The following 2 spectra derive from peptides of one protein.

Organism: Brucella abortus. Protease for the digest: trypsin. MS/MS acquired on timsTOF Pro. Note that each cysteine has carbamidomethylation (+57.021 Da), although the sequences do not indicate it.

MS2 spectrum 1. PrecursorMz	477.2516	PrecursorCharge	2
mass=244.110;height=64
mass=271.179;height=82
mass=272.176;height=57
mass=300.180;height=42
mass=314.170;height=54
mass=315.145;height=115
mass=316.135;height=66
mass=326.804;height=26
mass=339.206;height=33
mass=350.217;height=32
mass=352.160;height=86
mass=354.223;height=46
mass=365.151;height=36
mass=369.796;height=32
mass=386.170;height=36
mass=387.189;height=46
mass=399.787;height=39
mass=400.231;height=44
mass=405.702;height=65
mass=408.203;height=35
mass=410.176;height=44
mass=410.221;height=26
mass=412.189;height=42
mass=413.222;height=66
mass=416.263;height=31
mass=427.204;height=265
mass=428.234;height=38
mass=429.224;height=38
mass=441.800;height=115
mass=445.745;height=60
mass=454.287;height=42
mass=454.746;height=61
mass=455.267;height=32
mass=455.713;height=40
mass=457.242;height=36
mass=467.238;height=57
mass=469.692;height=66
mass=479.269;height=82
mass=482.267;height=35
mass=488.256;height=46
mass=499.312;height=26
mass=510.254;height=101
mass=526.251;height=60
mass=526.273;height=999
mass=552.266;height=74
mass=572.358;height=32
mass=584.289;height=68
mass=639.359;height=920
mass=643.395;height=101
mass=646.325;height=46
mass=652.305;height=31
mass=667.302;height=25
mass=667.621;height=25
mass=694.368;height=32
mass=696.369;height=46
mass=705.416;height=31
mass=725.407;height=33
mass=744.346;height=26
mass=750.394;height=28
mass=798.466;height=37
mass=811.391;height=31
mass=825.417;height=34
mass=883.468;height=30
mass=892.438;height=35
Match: AGWLVHDR
ID confidence: near certain
Identified fragments: 244.110 is internal-GW; 315.145 is b3; 350.217 is internal-LVH; 352.160 is internal-VHD; 410.176 is y3-NH3; 410.221 is b4-H2O; 413.222 is y6^2; 427.204 is y3; 428.234 is b4; 526.273 is y4; 639.359 is y5

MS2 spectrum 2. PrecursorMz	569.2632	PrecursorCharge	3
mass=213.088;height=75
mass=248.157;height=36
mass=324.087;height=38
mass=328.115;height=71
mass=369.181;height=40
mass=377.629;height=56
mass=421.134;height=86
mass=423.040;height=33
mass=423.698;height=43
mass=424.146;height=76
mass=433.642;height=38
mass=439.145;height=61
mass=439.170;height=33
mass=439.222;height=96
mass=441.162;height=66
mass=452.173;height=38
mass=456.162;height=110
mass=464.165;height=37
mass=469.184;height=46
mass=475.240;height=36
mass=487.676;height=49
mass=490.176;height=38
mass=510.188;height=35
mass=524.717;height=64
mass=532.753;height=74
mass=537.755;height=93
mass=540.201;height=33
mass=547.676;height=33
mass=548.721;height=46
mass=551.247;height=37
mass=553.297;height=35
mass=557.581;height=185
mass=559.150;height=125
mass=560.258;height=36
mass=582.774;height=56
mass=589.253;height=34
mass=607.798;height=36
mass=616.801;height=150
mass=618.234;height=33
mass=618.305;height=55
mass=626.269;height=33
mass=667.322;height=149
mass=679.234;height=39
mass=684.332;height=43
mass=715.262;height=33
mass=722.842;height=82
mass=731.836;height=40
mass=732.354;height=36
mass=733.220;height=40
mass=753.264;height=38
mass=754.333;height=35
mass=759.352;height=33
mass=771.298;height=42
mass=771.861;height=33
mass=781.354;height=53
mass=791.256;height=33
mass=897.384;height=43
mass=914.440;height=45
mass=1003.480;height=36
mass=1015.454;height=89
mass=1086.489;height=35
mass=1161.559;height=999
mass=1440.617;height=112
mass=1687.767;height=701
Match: QDETAPDVMRGEETK
ID confidence: near certain
Identified fragments: 248.157 is y2; 475.240 is y8^2; 532.753 is y9^2; 607.798 is y11-H2O^2; 616.801 is y11^2; 667.322 is y12^2; 722.842 is y13-H2O^2; 731.836 is y13^2; 1161.559 is y10; 1440.617 is b13-H2O

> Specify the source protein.
DgoK, 2-dehydro-3-deoxygalactonokinase (dgoK, Q579F6).

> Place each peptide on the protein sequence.
QDETAPDVMRGEETK (116-130), AGWLVHDR (222-229).

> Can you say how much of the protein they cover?
Coverage by residue: 23 of 309 (7%).